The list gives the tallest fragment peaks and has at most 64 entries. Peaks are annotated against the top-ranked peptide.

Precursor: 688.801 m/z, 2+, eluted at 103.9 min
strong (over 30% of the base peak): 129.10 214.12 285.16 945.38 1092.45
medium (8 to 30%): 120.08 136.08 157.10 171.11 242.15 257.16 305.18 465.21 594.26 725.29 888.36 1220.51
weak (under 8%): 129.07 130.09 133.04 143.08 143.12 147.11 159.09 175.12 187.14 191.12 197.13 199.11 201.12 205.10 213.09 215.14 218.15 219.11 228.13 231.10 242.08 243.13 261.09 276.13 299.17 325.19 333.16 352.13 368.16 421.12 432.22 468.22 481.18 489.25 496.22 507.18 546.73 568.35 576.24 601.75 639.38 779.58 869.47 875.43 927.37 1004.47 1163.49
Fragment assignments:
ion	m/z
y1 +K	147.11
y2 +A	218.15
y3 +S	305.18
y4 +C[+57.0215]	465.21
y5 +E	594.26
y6 +M	725.29
y7 +Y	888.36
y8 +G	945.38
y9 +F	1092.45
y9^2+	546.73
y10 +A	1163.49
y11 +G	1220.51
b1 +[+43.0058]-I	157.10
b2 +G	214.12
b3 +A	285.16
b4 +F	432.22
b5 +G	489.25
y1-NH3	130.09
y2-NH3	201.12
y5-H2O	576.24
y8-H2O	927.37
y11-H2O^2+	601.75
a1	129.10
a3	257.16
GA internal	129.07
AF-CO internal	191.12
FG internal	205.10
AF internal	219.11
ME internal	261.09
GAF internal	276.13
GAFG internal	333.16
GYM internal	352.13
FGY internal	368.16
MEC[+57.0215] internal	421.12
GYME internal	481.18
immonium F	120.08
immonium C(cam)	133.04
immonium Y	136.08
What it could be:
1. [+43.0058]-IGAFGYMEC[+57.0215]SAK	0.90
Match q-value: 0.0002
Protein match: Transforming protein RhoA (RHOA, P61586)
Position in protein: 151-162
Measured neutral mass: 1375.587 Da
Order not shown by the fragments: none

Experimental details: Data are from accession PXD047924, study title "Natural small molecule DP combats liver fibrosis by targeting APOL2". Organism of origin: Homo sapiens. Sample conditions: strain: LX-2; material: hepatic stellate cells (live-cell labeling); comparison: 10 µM DP-PT probe versus no-probe control. Digestion of the proteins employed trypsin. How were the spectra acquired? On Q Exactive, using HCD.